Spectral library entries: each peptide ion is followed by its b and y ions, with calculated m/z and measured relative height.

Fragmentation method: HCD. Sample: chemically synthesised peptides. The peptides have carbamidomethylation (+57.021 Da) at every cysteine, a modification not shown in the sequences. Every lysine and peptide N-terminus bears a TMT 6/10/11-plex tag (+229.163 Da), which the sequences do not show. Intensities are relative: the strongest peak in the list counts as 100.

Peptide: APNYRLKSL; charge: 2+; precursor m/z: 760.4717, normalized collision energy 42
301.207 (100) "b1"
1219.736 (42) "y8"
576.392 (22) "y3"
689.476 (19) "y4"
610.372 (15) "y8 2+"
512.303 (10) "b3"
675.366 (10) "b4"
831.467 (8) "b5"
416.237 (7) "b5 2+"
944.552 (6) "b6"
398.260 (4) "b2"

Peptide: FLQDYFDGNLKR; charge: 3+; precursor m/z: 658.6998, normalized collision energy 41
408.766 (100) "y5 2+"
733.408 (80) "b4"
175.119 (56) "y1"
377.239 (52) "b1"
490.323 (32) "b2"
621.346 (29) "y8 2+"
816.525 (21) "y5"
618.381 (19) "b3"
1158.567 (14) "b7"
896.472 (12) "b5"
1078.621 (8) "y7"
931.552 (7) "y6"
900.490 (6) "b11 2+"
1241.684 (5) "y8"
1356.711 (5) "y9"
323.234 (4) "y3 2+"
466.280 (4) "y6 2+"
678.859 (4) "y9 2+"
1043.540 (4) "b6"
539.814 (3) "y7 2+"
742.888 (3) "y10 2+"
1329.631 (3) "b9"

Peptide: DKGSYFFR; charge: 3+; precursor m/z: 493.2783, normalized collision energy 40
175.119 (100) "y1"
505.290 (73) "b5 2+"
423.758 (64) "b4 2+"
567.319 (32) "y7 2+"
578.824 (29) "b6 2+"
345.197 (28) "b1"
776.373 (19) "y6"
469.256 (11) "y3"
322.187 (10) "y2"
380.242 (10) "b3 2+"
632.319 (8) "y4"
719.351 (7) "y5"
1009.572 (6) "b5"
846.509 (5) "b4"
351.731 (4) "b2 2+"

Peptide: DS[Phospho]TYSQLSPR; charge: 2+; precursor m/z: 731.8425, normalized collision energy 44
345.197 (100) "b1"
272.172 (68) "y2"
175.119 (52) "y1"
359.204 (25) "y3"
472.288 (14) "y4"
687.378 (12) "y6"
850.442 (10) "y7"
951.489 (8) "y8"
600.346 (7) "y5"
512.195 (4) "b2"
776.307 (4) "b4"
613.243 (3) "b3"
344.193 (2) "y6 2+"

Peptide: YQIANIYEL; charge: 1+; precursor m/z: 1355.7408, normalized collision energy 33
819.456 (100) "b5"
521.292 (75) "b2"
705.413 (53) "b4"
634.376 (51) "b3"
932.540 (51) "b6"
393.234 (30) "b1"
1095.604 (19) "b7"
1224.646 (16) "b8"

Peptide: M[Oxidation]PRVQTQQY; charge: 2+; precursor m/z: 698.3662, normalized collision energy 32
1019.527 (100) "y8"
607.829 (60) "b8 2+"
377.206 (38) "b1"
543.800 (32) "b7 2+"
310.140 (26) "y2"
182.081 (24) "y1"
1086.593 (10) "b7"
630.359 (9) "b3"
429.247 (6) "b5 2+"
438.198 (5) "y3"
479.771 (5) "b6 2+"
539.246 (5) "y4"
857.486 (5) "b5"
958.534 (4) "b6"
729.428 (3) "b4"
922.474 (3) "y7"
365.218 (1) "b4 2+"

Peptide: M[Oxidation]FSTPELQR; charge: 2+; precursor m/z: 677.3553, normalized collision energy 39
175.119 (100) "y1"
642.357 (73) "y5"
416.262 (70) "y3"
977.505 (32) "y8"
830.437 (26) "y7"
712.354 (23) "b4"
743.405 (20) "y6"
377.206 (19) "b1"
303.178 (11) "y2"
938.449 (11) "b6"
611.306 (8) "b3"
524.274 (4) "b2"
1051.533 (3) "b7"
545.304 (2) "y4"
321.682 (1) "y5 2+"

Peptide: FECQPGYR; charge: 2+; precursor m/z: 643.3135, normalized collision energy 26
794.370 (100) "b4"
175.119 (59) "y1"
506.281 (42) "b2"
1111.508 (38) "b7"
780.346 (37) "y6"
492.257 (34) "y4"
909.388 (30) "y7"
948.445 (29) "b6"
377.239 (25) "b1"
666.312 (21) "b3"
620.315 (10) "y5"
338.182 (5) "y2"

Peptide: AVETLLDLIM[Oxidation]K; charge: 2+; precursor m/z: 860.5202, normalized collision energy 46
301.207 (100) "b1"
971.561 (93) "b7"
630.366 (79) "b4"
529.318 (77) "b3"
400.276 (51) "b2"
743.450 (47) "b5"
376.276 (35) "y1"
856.534 (19) "b6"
1084.645 (12) "b8"
523.311 (3) "y2"
1197.729 (2) "b9"
636.395 (1) "y3"